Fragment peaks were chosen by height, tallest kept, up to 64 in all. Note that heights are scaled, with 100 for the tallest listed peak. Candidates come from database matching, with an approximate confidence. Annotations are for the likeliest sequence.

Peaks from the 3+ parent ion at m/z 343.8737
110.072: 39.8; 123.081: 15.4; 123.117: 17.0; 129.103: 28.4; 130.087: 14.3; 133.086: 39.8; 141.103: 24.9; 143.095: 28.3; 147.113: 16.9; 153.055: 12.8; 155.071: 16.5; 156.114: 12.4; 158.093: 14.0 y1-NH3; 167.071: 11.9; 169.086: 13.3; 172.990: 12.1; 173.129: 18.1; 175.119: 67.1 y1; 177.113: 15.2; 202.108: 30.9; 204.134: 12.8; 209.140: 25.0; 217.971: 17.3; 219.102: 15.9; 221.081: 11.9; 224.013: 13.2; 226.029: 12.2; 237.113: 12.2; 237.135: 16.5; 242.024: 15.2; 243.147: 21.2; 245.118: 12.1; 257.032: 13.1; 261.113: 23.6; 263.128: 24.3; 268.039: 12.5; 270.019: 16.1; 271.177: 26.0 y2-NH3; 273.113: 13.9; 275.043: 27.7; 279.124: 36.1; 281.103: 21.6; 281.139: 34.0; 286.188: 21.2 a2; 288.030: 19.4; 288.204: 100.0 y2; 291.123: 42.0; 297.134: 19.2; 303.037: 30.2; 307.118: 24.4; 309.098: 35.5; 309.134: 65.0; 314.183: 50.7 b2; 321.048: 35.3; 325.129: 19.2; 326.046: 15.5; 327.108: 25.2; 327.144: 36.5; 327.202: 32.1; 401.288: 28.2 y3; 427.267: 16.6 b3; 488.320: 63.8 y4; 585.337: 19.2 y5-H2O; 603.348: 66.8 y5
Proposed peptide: K(gg)ALDSILR
Chance of being right: 0.99
Formula: C44H80N14O14
Calculated mass: 1028.5978 Da
Matched intensity: 29%
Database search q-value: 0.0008
From protein: Protein furry homolog-like (FRYL, O94915)
Protein's organism: Homo sapiens
Precursor neutral mass: 1028.599 Da
Order not shown by the fragments: K1-A2

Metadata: Organism(s): Homo sapiens. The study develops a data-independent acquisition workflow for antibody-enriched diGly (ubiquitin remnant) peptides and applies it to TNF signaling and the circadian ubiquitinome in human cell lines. Proteins were proteolysed with trypsin. Instrument: Q Exactive; fragmentation: HCD.